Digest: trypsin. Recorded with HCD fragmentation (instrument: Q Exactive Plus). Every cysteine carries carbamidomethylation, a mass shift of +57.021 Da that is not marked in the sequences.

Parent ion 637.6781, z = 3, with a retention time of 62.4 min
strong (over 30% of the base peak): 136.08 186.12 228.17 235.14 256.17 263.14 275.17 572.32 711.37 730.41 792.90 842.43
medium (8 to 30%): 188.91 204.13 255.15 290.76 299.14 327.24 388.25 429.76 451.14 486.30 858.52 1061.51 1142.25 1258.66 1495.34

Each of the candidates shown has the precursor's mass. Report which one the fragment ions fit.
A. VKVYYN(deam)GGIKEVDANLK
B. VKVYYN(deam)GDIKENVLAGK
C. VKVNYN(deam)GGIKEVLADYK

Final answer: B, VKVYYN(deam)GDIKENVLAGK.

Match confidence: 99%
Annotated peaks: 204.13 (y2), 275.17 (y3), 388.25 (y4), 730.41 (y7), 429.76 (y8^2), 486.30 (y9^2), 572.32 (y11^2), 1258.66 (y12), 711.37 (y13^2), 792.90 (y14^2), 842.43 (y15^2), 228.17 (b2), 327.24 (b3), 186.12 (y2-H2O), 235.14 (int VY-CO), 263.14 (int VY), 451.14 (int YN(deam)GD), 136.08 (immonium Y)